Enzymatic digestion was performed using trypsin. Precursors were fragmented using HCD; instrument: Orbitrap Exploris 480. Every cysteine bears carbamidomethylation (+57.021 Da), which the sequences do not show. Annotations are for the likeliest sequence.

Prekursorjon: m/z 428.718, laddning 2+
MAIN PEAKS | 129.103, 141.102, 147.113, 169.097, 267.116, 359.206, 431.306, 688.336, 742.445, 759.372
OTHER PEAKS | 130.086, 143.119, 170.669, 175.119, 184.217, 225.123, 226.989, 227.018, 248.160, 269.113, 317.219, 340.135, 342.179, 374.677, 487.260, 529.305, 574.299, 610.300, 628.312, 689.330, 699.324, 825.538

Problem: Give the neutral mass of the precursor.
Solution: The value is 855.421 Da, the product of (m/z − 1.00728) and 2.

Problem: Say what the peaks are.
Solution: 141.10 [a2]; 169.10 [b2]; 175.12 [y1]; 342.18 [y3-NH3]; 359.21 [y3]; 487.26 [y4]; 574.30 [y5]; 688.34 [y6]; 759.37 [y7]

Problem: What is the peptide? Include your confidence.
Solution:
1. PANSQPSR	near certain

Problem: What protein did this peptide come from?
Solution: Histone acetyltransferase KAT6A (KAT6A, Q92794), residues 857 to 864.